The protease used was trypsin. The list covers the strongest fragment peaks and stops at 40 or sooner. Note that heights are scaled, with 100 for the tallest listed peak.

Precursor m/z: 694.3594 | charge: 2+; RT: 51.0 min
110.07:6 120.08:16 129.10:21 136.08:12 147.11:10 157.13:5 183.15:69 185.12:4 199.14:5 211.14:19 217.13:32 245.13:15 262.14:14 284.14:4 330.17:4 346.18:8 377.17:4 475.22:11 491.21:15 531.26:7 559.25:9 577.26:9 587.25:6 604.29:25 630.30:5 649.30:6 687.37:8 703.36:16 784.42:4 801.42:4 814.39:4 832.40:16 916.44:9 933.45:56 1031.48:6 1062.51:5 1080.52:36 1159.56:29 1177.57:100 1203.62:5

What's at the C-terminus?
K, that is, lysine.

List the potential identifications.
* PLPFTEVLNDDK: 99%

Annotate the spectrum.
- 147.11: y1
- 262.14: y2
- 377.17: y3
- 491.21: y4
- 604.29: y5
- 703.36: y6
- 832.40: y7
- 933.45: y8
- 1080.52: y9
- 1177.57: y10
- 211.14: b2
- 784.42: b7
- 814.39: y7-H2O
- 1062.51: y9-H2O
- 1159.56: y10-H2O
- 183.15: a2
- 217.13: int(PF-CO)
- 245.13: int(PF)
- 330.17: int(TEV)
- 346.18: int(PFT)
- 475.22: int(PFTE)
- 687.37: int(PFTEVL)
- 120.08: imm F

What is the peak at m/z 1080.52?
The signal at m/z 1080.52 corresponds to y9, namely the last 9 residues (FTEVLNDDK), charge 1+.

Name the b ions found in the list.
b2 and b7.

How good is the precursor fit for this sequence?
m/z (calc) = 694.3588; error = +0.8 ppm.